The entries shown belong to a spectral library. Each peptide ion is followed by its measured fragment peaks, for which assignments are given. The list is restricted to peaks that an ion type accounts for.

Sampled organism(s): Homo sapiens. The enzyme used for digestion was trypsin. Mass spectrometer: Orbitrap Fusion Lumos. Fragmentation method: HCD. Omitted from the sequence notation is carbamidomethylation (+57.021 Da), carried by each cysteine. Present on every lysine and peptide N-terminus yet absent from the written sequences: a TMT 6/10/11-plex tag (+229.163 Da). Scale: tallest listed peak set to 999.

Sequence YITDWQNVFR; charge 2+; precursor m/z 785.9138
• 1249.639 — 68 b8
• 1178.594 — 285 y9
• 1150.573 — 218 b7
• 1065.512 — 276 y8
• 1036.529 — 166 b6
• 964.464 — 104 y7
• 908.471 — 193 b5
• 849.437 — 999 y6
• 832.411 — 52 y6-NH3
• 777.402 — 52 prec-NH3(2+)
• 776.911 — 54 prec-H2O(2+)
• 722.393 — 805 b4
• 663.355 — 42 y5
• 607.366 — 101 b3
• 535.299 — 39 y4
• 518.274 — 63 y4-NH3
• 506.318 — 181 b2
• 478.323 — 62 a2
• 421.257 — 53 y3
• 393.234 — 383 b1
• 365.239 — 186 a1
• 322.187 — 61 y2
• 315.145 — 54 int(WQ)
• 305.161 — 101 y2-NH3
• 230.170 — 502 whole tag
• 175.119 — 225 y1
• 159.091 — 173 imm(W)
• 158.092 — 43 y1-NH3
• 120.081 — 64 imm(F)
Estimated confidence: confident

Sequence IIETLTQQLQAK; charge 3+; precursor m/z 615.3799
• 1156.679 — 136 b8
• 1028.619 — 199 b7
• 1010.608 — 111 b7-H2O
• 900.562 — 445 b6
• 882.552 — 259 b6-H2O
• 816.515 — 191 y5
• 799.511 — 837 b5
• 781.504 — 174 b5-H2O
• 771.519 — 91 a5
• 688.458 — 508 y4
• 686.430 — 842 b4
• 668.419 — 258 b4-H2O
• 585.383 — 368 b3
• 575.373 — 999 y3
• 558.347 — 302 y3-NH3
• 456.340 — 152 b2
• 447.315 — 999 y2
• 376.277 — 698 y1
• 358.173 — 83 int(TQQ)
• 343.255 — 129 b1
• 257.125 — 99 int(QQ)
• 230.171 — 266 whole tag
• 230.114 — 169 int(TQ)
Estimated confidence: confident

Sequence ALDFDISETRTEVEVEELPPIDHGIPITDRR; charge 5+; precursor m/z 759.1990
• 1097.042 — 606 b17(2+)
• 1032.522 — 375 b16(2+)
• 968.503 — 406 b15(2+) 13C
• 968.000 — 278 b15(2+)
• 918.465 — 999 b14(2+)
• 853.943 — 248 b13(2+)
• 804.412 — 280 b12(2+)
• 791.415 — 507 b5
• 743.910 — 846 y13(2+)
• 740.401 — 125 y6-NH3
• 739.422 — 137 y6-H2O
• 734.906 — 293 y13-H2O(2+)
• 695.384 — 375 y12(2+)
• 686.877 — 125 y12-NH3(2+)
• 532.802 — 633 y9(2+)
• 529.318 — 267 b3
• 496.610 — 398 y13(3+) 13C
• 496.276 — 365 y13(3+)
• 463.927 — 172 y12(3+)
• 423.224 — 238 int(PPID)
• 379.221 — 128 y6(2+)
• 331.220 — 272 y2
• 230.170 — 240 whole tag
• 175.119 — 309 y1
• 120.080 — 156 imm(F)
Estimated confidence: confident

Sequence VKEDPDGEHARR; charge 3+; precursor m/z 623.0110
• 1142.641 — 116 b6
• 937.457 — 169 y8
• 930.563 — 669 b4
• 920.434 — 122 y8-NH3
• 919.446 — 91 y8-H2O
• 846.950 — 135 b11(2+)
• 815.538 — 46 b3
• 725.380 — 99 y6
• 708.352 — 57 y6-NH3
• 664.857 — 47 b8(2+)
• 617.338 — 276 prec-NH3(3+)
• 617.007 — 128 prec-H2O(3+)
• 571.827 — 155 b6(2+)
• 469.234 — 809 y8(2+)
• 465.787 — 999 b4(2+)
• 460.724 — 77 y8-NH3(2+)
• 460.229 — 100 y8-H2O(2+)
• 408.274 — 47 b3(2+)
• 363.194 — 490 y6(2+)
• 329.240 — 43 b1
• 270.162 — 68 y4(2+)
• 230.170 — 122 whole tag
• 175.119 — 291 y1
Estimated confidence: confident